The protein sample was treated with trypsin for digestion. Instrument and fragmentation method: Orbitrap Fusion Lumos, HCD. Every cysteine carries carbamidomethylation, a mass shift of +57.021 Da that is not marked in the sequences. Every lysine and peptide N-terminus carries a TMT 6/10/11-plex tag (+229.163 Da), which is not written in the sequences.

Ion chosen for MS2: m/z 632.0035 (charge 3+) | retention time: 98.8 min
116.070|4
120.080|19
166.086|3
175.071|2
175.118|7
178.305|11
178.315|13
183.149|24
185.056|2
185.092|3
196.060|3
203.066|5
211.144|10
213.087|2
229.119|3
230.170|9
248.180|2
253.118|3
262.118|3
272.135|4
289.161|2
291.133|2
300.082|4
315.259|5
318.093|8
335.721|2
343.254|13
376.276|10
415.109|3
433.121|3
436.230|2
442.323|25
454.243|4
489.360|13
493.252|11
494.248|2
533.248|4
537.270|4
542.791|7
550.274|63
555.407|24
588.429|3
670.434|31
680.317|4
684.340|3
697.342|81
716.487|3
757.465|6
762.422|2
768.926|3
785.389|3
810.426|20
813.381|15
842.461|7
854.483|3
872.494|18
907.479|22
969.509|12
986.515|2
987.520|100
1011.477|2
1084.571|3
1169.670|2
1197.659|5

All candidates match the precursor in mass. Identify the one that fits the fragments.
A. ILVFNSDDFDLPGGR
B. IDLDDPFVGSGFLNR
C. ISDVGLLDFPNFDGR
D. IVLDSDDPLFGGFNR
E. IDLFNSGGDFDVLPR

D fits best.

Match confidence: 99%
Interpreted peaks: {"immonium F": 120.080, "internal DS-CO": 175.071, "y1": 175.118, "internal PL-CO": 183.149, "internal DS-H2O": 185.056, "internal DP-CO": 185.092, "internal DS": 203.066, "internal PL": 211.144, "internal DP": 213.087, "internal LD": 229.119, "cleaved tag": 230.170, "internal FN": 262.118, "y2-NH3": 272.135, "y2": 289.161, "internal DSD-H2O": 300.082, "a1": 315.259, "internal DSD": 318.093, "b1": 343.254, "internal DSDD": 433.121, "y3": 436.230, "b2": 442.323, "y8^2": 454.243, "y4": 493.252, "y5-NH3": 533.248, "y5": 550.274, "b3": 555.407, "b4": 670.434, "y6-NH3": 680.317, "y6": 697.342, "b5": 757.465, "y7": 810.426, "b6-H2O": 854.483, "b6": 872.494, "y8": 907.479, "b7-H2O": 969.509, "b7": 987.520, "b8": 1084.571, "a9": 1169.670, "b9": 1197.659}